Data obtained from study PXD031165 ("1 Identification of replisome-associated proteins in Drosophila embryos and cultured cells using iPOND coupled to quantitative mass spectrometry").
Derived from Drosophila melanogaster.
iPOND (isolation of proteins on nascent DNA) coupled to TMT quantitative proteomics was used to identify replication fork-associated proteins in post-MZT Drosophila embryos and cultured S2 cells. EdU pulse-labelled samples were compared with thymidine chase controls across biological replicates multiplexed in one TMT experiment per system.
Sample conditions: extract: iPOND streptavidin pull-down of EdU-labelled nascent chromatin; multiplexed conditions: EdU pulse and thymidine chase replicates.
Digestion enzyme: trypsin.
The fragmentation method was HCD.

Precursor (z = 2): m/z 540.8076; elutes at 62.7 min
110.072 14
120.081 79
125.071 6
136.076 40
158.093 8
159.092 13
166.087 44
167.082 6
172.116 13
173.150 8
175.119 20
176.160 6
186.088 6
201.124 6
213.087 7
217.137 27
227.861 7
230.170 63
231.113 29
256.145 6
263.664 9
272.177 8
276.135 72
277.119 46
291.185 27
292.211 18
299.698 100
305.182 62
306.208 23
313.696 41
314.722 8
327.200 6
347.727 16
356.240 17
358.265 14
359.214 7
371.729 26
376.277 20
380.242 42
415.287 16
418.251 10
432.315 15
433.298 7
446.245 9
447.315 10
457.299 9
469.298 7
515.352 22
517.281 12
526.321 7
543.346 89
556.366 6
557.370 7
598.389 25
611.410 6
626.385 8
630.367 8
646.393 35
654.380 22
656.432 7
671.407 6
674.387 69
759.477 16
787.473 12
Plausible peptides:
1. K[TMT6plex]GQMIQF	medium, 70%
2. something else	very low, 30%
Precursor neutral mass: 1079.601 Da
Assignments:
Imm-F 120.08
y1 166.09
cleaved tag 230.17
y2-H2O 276.14
y2-NH3 277.12
b2 415.29
a3 515.35
b3-NH3 526.32
b3 543.35
a4 646.39
b4 674.39
a5 759.48
b5 787.47